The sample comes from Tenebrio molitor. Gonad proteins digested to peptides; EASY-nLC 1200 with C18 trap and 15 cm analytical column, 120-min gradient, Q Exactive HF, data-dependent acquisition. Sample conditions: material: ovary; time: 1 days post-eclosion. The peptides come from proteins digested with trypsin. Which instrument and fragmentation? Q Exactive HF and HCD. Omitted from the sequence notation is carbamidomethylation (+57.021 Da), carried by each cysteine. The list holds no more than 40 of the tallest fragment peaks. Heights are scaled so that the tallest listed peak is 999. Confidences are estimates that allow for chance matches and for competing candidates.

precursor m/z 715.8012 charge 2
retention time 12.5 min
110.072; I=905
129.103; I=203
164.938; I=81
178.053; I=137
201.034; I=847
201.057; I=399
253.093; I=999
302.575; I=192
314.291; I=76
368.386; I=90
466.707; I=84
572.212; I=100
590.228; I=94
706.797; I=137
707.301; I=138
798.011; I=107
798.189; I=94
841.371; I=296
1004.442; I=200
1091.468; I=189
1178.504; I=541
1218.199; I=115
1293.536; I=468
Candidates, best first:
1. HDSSYGGYGSSASR (90%)
Calculated mass: 1429.5858 Da
Intensity explained: 63%
Cleavages seen: 5 of 13
Source protein: U1-type domain-containing protein (GEV33_007412, A0A8J6HAU6)
Taxon: Tenebrio molitor
Residues whose order the peaks leave open: G6-R14
Labelled peaks: b2 (253.093) | Imm-H (110.072) | y12 (1178.504) | y13 (1293.536) | y9 (841.371) | y10 (1004.442) | y11 (1091.468) | precursor-18(2+)+i (707.301) | precursor-18(2+) (706.797) | b5-18 (572.212) | b5 (590.228)